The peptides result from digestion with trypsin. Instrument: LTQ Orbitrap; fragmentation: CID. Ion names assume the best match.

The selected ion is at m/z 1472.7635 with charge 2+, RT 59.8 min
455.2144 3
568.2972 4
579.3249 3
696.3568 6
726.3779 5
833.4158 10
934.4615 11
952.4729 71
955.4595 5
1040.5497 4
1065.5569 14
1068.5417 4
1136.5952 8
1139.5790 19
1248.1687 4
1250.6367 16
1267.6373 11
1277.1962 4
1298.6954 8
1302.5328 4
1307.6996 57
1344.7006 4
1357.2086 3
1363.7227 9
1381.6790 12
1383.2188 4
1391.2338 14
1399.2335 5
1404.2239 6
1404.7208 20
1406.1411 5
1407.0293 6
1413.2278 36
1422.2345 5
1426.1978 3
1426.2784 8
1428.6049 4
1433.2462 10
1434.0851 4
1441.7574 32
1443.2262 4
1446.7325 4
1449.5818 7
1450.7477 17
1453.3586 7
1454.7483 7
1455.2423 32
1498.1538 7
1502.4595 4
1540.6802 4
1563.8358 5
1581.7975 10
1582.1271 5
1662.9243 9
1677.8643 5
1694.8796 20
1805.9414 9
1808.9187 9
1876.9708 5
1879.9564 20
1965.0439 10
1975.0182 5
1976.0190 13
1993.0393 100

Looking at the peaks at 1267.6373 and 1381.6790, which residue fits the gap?
The spacing comes out at 114.0417. That corresponds to asparagine (N), residue mass 114.0429.

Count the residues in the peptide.
It has 28 residues.

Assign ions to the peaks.
y(6) 726.3779
y(8) +PE 952.4729
y(9) +L 1065.5569
y(10) +A 1136.5952
y(11) +N 1250.6367
y(12) +L 1363.7227
y(14) +SL 1563.8358
y(15) +N 1677.8643
y(17) +GA 1805.9414
y(18) +A 1876.9708
y(25)^2 1307.6996
y(27)^2 +ND 1422.2345
b(9) 955.4595
b(10) +L 1068.5417
b(11) +A 1139.5790
b(13) +GA 1267.6373
b(14) +N 1381.6790
b(16) +SL 1581.7975
b(17) +L 1694.8796
b(18) +N 1808.9187
b(19) +A 1879.9564
b(20) +L 1993.0393
b(26)^2 1344.7006
b(27)^2 +H 1413.2278
y(5)-18 579.3249
y(8)-18 934.4615
y(25)-18^2 1298.6954
b(20)-18 1975.0182
b(20)-17 1976.0190
b(27)-18^2 1404.2239
b(27)-17^2 1404.7208
a(10) 1040.5497
a(20) 1965.0439
PEEV internal 455.2144
PEEVI internal 568.2972
PEEVIQ internal 696.3568

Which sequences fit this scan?
TNDRPSIGNLAGANSLLNALPEEVIQHT, probability 99%